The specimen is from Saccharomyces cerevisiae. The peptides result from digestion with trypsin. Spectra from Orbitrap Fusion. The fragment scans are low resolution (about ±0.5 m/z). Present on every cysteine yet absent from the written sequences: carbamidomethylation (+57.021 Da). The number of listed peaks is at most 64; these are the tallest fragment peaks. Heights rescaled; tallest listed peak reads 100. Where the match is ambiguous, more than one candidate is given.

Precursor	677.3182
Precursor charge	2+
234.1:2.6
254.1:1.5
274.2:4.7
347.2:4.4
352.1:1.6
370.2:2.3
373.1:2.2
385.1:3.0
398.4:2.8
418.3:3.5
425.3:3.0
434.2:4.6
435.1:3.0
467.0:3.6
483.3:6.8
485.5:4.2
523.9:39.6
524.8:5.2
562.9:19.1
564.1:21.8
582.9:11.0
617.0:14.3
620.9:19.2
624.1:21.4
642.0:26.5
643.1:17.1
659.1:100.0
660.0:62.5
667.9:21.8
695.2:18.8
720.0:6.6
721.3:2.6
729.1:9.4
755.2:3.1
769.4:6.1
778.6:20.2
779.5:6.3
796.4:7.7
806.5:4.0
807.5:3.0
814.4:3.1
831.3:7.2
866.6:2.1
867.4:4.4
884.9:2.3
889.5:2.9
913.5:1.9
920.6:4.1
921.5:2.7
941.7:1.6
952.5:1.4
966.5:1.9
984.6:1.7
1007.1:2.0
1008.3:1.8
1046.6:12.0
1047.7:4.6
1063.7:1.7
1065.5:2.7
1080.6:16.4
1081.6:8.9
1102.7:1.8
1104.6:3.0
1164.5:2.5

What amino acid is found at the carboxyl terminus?
K = lysine.

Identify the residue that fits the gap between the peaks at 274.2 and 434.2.
The residue matching the gap of 160.0 is cysteine (C) with carbamidomethylation, residue mass 160.0.

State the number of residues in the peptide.
A total of 11 residues.

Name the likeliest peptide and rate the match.
LCCNFPNTLSK
Confidence in the match: very high, 99%

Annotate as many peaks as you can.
{"659.1": "y6", "620.9": "y10++", "695.2": "b5", "1080.6": "y9", "1081.6": "y9 isotope", "274.2": "b2", "434.2": "b3", "347.2": "y3", "920.6": "y8", "806.5": "y7", "921.5": "y8 isotope", "234.1": "y2"}

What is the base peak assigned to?
It is y6 at m/z 659.1: the last 6 residues (PNTLSK), charge 1+.

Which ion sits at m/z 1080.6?
m/z 1080.6: y9, the last 9 residues (CNFPNTLSK), charge 1+.

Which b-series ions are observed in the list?
b2, b3 and b5.